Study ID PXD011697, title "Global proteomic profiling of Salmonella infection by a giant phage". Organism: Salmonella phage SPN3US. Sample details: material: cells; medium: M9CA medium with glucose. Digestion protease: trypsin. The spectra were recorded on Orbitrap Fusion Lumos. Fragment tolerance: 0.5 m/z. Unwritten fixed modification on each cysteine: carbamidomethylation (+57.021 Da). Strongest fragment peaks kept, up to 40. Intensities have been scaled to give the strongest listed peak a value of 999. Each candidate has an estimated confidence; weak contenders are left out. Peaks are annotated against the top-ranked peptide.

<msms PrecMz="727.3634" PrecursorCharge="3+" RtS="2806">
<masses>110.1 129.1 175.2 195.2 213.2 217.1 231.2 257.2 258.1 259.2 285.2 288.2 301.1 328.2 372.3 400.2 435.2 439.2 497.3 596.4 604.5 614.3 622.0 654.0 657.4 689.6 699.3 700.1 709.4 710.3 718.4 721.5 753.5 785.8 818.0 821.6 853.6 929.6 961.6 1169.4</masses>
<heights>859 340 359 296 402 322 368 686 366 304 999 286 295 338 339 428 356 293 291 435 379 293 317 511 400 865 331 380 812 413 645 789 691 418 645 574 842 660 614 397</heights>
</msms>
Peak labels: y1 175.2, y10²⁺ 604.5, y11²⁺ 654.0, y12²⁺ 689.6, y13²⁺ 753.5, y14²⁺ 818.0, y15²⁺ 853.6, y17²⁺ 961.6, a2 231.2, parent-H2O³⁺ 721.5, imm. H 110.1
Candidates:
- EESEAEQAVARPHM(ox)TIIPR - 0.90
Mods: oxidation on M14
Monoisotopic mass: 2179.0692 Da
Precursor error: -0.4 ppm
Matched intensity: 36%
Cleavages seen: 8 of 18
Precursor neutral mass: 2179.068 Da